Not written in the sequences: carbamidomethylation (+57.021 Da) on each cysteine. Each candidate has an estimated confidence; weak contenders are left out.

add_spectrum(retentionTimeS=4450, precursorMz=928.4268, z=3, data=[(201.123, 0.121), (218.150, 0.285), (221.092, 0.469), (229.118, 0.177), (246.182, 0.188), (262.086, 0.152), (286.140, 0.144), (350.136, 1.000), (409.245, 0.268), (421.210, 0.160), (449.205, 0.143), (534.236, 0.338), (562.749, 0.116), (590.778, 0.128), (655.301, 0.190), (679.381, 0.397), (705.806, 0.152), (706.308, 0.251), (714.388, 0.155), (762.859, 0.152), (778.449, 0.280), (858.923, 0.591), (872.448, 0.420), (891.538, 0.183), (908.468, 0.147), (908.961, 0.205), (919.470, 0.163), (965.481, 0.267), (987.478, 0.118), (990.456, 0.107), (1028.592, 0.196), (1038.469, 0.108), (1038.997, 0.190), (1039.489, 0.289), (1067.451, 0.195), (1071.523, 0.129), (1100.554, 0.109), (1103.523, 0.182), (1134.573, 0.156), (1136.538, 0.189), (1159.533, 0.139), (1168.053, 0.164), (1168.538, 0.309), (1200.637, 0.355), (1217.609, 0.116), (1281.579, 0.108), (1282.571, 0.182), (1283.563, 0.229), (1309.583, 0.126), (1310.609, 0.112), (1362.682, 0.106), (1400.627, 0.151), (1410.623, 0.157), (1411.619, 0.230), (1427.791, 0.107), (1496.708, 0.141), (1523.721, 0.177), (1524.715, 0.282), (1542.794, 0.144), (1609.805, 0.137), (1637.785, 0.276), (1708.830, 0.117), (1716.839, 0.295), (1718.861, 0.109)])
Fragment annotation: 221.092 = b2, 246.182 = y2, 286.140 = int LGD, 350.136 = b3, 409.245 = y3, 679.381 = y6, 714.388 = y13 2+, 778.449 = y7, 891.538 = y8, 1028.592 = y9, 1200.637 = y11, 1310.609 = y23 2+, 1542.794 = y14
Likeliest peptide: YGEIEEM[Oxidation]NVCDNLGDHLVGNVYVK (0.99)
Molecular formula: C119H183N31O42S2 | Theoretical neutral mass: 2782.2578 Da | Matched intensity: 29% | Bonds covered: 12 of 23 | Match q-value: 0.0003 | Protein: Splicing factor U2AF 26 kDa subunit (U2AF1L4, Q8WU68) | Residues: 93-116 | Species: Homo sapiens | Measured neutral mass: 2782.259 Da | Order not fixed by the main ion series: I4-C10, N12-L13, G14-D15, G19-V21, V23-K24

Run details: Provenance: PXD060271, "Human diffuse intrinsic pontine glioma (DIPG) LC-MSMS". In terms of species, the sample is from Homo sapiens. The study examines how H3.3K27M oncohistones drive CREB5/ID1 expression to sustain stem-like states in diffuse intrinsic pontine glioma (DIPG) cells, and how CREB5 works with the chromatin remodeler BRG1. This dataset is an anti-Flag immunoprecipitation mass spectrometry experiment in DIPG cells, comparing a Flag-tagged bait with an empty vector control. Experimental condition: material: cells; extract: anti-Flag immunoprecipitation. Proteins were subjected to digestion with trypsin. The measurements used Q Exactive HF as the mass spectrometer and HCD for fragmentation.